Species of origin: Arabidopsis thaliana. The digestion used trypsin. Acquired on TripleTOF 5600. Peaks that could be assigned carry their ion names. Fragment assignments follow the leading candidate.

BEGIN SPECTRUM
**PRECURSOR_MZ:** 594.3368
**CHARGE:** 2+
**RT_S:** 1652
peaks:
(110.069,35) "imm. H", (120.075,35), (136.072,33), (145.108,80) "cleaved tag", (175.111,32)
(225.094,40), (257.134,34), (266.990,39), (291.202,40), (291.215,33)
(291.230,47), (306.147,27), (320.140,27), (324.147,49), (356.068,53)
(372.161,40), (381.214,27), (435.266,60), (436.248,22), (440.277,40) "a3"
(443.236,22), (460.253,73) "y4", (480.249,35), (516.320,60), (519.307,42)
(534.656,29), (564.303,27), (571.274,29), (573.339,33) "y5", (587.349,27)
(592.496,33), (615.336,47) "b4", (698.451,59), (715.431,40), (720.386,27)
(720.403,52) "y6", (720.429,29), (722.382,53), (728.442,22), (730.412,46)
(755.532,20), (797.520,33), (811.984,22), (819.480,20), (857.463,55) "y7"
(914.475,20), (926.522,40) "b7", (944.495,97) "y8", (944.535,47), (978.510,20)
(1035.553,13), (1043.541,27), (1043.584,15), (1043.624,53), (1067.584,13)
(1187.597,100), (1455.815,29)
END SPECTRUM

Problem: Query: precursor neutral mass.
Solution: That works out to 1186.659 Da: (m/z − 1.00728) × 2.

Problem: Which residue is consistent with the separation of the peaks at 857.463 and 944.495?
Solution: The observed gap, 87.032, agrees with the residue mass of serine (S), 87.032.

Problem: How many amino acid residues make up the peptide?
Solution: Its length is 9 residues.

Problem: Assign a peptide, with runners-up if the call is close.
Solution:
1. (+144.10)-VSHFLPTSR, high

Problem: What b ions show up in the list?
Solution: b4 and b7.

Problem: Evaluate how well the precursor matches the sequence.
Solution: Error in ppm: +0.8 (calculated m/z 594.3363).

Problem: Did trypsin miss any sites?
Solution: Zero missed sites.